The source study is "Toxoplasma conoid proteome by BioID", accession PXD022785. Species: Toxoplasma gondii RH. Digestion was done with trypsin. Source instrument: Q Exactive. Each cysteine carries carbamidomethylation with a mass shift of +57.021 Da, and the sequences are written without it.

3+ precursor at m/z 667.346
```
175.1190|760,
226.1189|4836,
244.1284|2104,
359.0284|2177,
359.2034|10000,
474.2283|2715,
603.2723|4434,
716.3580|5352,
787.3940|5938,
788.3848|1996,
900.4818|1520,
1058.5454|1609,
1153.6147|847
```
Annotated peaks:
y3: 359.2034
y7: 787.3940
y6: 716.3580
b3-H2O: 226.1189
y5: 603.2723
y4: 474.2283
b3: 244.1284
y10: 1058.5454
y8: 900.4818
y11-H2O: 1153.6147
y1: 175.1190
Proposed sequence: GSVVNTGDVLGTLALEDPSR
Assignment confidence: 90%
Close rivals: -
Formula: C84H142N24O32
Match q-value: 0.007
Precursor neutral mass: 1999.016 Da
Cleavage: one end was not made by the enzyme
Stretches of unproven order: G1-V3, V4-L10, G11-T12, P18-S19